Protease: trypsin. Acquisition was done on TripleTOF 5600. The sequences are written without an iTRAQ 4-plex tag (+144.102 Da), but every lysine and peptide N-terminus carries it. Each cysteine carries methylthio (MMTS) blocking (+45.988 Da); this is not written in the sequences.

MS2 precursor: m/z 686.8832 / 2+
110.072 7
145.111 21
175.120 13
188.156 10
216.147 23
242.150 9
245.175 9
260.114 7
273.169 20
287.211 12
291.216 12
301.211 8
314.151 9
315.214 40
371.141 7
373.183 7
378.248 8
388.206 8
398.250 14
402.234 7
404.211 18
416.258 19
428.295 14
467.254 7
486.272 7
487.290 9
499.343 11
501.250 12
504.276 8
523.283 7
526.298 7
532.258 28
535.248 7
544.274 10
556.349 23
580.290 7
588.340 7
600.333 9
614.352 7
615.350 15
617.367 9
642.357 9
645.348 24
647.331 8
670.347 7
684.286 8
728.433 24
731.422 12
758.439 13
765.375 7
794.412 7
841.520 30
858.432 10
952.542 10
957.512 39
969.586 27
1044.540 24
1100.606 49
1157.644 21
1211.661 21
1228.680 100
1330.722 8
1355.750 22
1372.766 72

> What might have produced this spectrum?
QMQILQALGAR (99%)

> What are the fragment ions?
175.12 is y1, 416.26 is y4, 487.29 is y5, 615.35 is y6, 728.43 is y7, 841.52 is y8, 969.59 is y9, 1100.61 is y10, 273.17 is b1, 404.21 is b2, 532.26 is b3, 645.35 is b4, 758.44 is b5, 957.51 is b7, 398.25 is y4-H2O, 952.54 is y9-NH3, 245.18 is a1, 504.28 is a3, 1372.77 is p, 242.15 is internal ALG, 486.27 is internal MQIL

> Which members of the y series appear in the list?
y1, y4, y5, y6, y7, y8, y9 and y10.